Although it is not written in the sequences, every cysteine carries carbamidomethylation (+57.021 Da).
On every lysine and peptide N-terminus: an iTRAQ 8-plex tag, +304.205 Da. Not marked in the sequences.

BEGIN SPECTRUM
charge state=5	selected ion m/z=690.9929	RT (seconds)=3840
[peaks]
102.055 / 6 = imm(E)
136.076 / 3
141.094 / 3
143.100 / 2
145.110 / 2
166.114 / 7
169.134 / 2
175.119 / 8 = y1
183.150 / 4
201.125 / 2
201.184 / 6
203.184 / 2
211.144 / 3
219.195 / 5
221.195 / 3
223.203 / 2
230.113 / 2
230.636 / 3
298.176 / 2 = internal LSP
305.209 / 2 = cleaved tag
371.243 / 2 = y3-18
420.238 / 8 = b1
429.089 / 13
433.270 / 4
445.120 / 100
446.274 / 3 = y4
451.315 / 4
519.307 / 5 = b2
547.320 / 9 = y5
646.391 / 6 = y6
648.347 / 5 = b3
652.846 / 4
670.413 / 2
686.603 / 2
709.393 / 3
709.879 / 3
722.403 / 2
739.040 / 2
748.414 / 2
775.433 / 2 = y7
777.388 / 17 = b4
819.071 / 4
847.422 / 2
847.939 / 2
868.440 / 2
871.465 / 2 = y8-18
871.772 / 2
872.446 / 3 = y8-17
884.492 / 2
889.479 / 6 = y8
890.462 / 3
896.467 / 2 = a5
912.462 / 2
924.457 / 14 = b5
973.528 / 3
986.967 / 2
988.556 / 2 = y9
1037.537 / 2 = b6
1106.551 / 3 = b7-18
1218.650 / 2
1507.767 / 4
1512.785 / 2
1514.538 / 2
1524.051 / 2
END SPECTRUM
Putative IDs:
- DVEEFLSPLLGKTPVTQVNEVTGTLR (confidence 99%)
Mods: only the fixed ones; Molecular formula: C140[13C]14H256N38[15N]2O48; Matched intensity: 32%; Protein: Large ribosomal subunit protein mL49 (Mrpl49, A0A8I6AG94); Measured neutral mass: 3449.928 Da

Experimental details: Sample: Rattus rattus. Conditions of this sample: material: INS-1E insulinoma cells; strain: INS-1E. Digestion protease: trypsin. Spectra were acquired by HCD fragmentation; the instrument was LTQ Orbitrap Velos.